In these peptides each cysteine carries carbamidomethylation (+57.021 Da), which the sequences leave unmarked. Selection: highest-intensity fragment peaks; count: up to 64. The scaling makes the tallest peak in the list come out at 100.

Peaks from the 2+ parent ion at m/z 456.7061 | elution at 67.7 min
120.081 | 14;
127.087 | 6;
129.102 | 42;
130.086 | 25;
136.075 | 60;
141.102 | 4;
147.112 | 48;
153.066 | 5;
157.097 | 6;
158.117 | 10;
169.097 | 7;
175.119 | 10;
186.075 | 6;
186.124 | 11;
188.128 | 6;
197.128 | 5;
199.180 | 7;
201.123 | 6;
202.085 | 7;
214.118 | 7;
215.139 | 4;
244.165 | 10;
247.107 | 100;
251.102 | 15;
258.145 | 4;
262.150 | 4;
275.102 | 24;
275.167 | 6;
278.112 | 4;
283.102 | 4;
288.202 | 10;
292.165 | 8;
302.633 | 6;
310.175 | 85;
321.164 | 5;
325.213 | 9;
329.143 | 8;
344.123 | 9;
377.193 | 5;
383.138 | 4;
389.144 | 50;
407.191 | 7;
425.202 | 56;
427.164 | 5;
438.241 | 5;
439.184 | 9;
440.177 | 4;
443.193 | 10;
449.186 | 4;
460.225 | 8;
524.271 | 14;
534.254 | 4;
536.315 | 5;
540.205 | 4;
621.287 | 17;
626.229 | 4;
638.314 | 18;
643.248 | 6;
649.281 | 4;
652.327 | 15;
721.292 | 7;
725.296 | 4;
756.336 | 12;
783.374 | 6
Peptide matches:
  (-17.03)-QYNVDYK - 99%
Elemental formula: C42H57N9O14; Calculated mass: 911.4025 Da; Matched intensity: 65%; Protein match: COP9 signalosome complex subunit 4 (COPS4, Q9BT78); Position in protein: 138-144; Order not shown by the fragments: Q1-Y2
Peaks accounted for: 129.102 is y1-18, 130.086 is y1-17, 136.075 is immonium Y, 147.112 is y1, 186.124 is internal NV-28, 214.118 is internal NV, 247.107 is a2, 275.102 is b2, 278.112 is internal YN, 292.165 is y2-18, 310.175 is y2, 329.143 is internal NVD, 389.144 is b3, 407.191 is y3-18, 425.202 is y3, 524.271 is y4, 621.287 is y5-17, 638.314 is y5

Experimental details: Taxon: Homo sapiens. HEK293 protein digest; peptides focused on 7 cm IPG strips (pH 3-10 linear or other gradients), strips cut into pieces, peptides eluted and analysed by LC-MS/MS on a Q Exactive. Conditions of this sample: run type: fraction series; strain: HEK293; material: cells; dose: 250 µg peptide; fraction: 01. The protein sample was treated with trypsin for digestion. Fragmentation mode: HCD.